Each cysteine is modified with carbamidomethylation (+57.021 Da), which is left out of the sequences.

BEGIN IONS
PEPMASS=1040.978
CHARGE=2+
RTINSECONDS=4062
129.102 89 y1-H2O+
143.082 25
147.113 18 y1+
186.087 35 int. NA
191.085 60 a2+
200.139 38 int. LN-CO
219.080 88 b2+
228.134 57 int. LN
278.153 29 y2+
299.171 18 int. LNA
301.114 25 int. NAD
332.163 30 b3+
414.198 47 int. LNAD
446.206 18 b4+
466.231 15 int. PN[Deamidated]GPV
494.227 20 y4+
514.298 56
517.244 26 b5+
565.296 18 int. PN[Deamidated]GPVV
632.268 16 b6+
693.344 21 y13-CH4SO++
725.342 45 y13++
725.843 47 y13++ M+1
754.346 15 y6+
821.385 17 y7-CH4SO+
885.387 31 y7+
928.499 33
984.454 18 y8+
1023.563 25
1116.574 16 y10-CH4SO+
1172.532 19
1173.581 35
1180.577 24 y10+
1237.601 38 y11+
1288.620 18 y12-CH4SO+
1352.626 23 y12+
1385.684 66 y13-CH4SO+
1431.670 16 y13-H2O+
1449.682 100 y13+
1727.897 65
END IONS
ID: SMLNADPN[Deamidated]GPVVMM[Oxidation]ITDMK (confidence 95%)
PTMs: deamidation on N8 and oxidation on M14; Monoisotopic mass: 2079.9349 Da; Explained intensity: 82%; Cleavages seen: 14 of 18; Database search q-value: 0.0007; Precursor neutral mass: 2079.941 Da; Stretches of unproven order: S1-M2, P10-V11, M14-I15, T16-D17

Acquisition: Experimental condition: organism: Metallosphaera javensis; material: whole cells; treatment: none (host monoculture). Peptides were produced with trypsin as the protease. The mass spectrometer used was Orbitrap Exploris 480, with HCD as the fragmentation method.